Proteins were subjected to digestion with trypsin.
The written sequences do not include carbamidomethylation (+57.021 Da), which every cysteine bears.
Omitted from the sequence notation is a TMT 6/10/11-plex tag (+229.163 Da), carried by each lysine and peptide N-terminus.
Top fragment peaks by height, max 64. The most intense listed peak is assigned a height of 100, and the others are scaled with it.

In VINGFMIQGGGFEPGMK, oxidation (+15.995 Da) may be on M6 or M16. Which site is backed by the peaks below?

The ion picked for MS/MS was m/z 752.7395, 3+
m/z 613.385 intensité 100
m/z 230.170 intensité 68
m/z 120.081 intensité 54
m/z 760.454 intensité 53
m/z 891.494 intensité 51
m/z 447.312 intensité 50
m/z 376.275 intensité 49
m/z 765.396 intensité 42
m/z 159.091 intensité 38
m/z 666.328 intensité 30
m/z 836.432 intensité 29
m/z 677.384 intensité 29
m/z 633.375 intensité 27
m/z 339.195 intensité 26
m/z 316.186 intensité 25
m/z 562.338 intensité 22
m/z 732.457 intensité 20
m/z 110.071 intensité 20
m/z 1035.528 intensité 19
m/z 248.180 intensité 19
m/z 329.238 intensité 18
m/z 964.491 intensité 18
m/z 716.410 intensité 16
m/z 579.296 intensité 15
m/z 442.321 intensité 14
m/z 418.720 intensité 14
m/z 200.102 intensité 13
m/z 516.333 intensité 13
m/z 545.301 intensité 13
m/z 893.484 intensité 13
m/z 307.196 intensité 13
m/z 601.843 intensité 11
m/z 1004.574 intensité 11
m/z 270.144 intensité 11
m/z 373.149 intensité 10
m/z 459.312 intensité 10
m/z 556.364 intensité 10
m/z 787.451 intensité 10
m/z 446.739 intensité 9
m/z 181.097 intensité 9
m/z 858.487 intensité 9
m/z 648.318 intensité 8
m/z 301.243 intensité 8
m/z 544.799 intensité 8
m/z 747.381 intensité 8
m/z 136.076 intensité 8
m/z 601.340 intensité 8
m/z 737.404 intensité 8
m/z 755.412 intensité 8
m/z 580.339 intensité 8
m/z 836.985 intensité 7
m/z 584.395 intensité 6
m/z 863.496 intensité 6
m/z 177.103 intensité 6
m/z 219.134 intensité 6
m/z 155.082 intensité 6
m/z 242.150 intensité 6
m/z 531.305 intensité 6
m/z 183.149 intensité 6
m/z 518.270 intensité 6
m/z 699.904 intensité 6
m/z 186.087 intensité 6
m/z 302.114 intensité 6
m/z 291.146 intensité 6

The observation of y4^2+ at 339.195, y4 at 677.384 and b6 at 891.494 is consistent with M16 and inconsistent with M6. The modification is on M16: VINGFMIQGGGFEPGM[Oxidation]K.

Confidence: good
Ion assignments: 613.385 (b4), 230.170 (intact tag), 120.081 (imm(F)), 760.454 (b5), 891.494 (b6), 376.275 (y1), 677.384 (y4), 339.195 (y4^2+), 732.457 (a5), 329.238 (b1), 442.321 (b2), 516.333 (y3-64), 307.196 (y4-64^2+), 1004.574 (b7), 459.312 (y2-64), 556.364 (b3), 301.243 (a1), 863.496 (a6), 302.114 (internal-PGM[Oxidation])